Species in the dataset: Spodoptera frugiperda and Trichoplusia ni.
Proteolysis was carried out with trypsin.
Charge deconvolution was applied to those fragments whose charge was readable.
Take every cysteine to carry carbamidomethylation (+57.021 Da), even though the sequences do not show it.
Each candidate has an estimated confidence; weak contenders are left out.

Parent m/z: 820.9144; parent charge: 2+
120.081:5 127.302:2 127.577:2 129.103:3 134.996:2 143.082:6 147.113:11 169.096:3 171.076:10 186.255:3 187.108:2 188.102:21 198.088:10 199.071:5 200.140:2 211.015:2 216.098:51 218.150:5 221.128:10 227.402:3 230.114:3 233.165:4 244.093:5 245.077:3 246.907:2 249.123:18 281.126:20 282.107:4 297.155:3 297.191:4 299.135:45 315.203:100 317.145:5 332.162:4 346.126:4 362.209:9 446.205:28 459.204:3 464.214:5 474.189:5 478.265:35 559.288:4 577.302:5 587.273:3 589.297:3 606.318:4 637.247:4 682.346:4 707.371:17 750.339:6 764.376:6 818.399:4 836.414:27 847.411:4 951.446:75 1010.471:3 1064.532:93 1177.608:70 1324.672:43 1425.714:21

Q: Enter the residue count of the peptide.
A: 14 amino acid residues.

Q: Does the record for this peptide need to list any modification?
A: Nope.

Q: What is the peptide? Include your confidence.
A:
1. NTTFLLDETQYPAK: 0.99

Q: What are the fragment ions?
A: 120.081 (immonium F) | 129.103 (y1-H2O+) | 147.113 (y1+) | 169.096 (internal PA) | 188.102 (a2+) | 198.088 (b2-H2O+) | 199.071 (b2-NH3+) | 200.140 (y2-H2O+) | 216.098 (b2+) | 218.150 (y2+) | 221.128 (internal TF-CO) | 230.114 (internal TQ) | 245.077 (internal DE) | 249.123 (internal TF) | 297.191 (y3-H2O+) | 299.135 (b3-H2O+) | 315.203 (y3+) | 317.145 (b3+) | 332.162 (internal YPA) | 346.126 (internal DET) | 362.209 (internal TFL) | 446.205 (b4-H2O+) | 459.204 (internal LDET) | 464.214 (b4+) | 478.265 (y4+) | 559.288 (b5-H2O+) | 577.302 (b5+) | 589.297 (y5-NH3+) | 606.318 (y5+) | 707.371 (y6+) | 818.399 (y7-H2O+) | 836.414 (y7+) | 951.446 (y8+) | 1064.532 (y9+) | 1177.608 (y10+) | 1324.672 (y11+) | 1425.714 (y12+)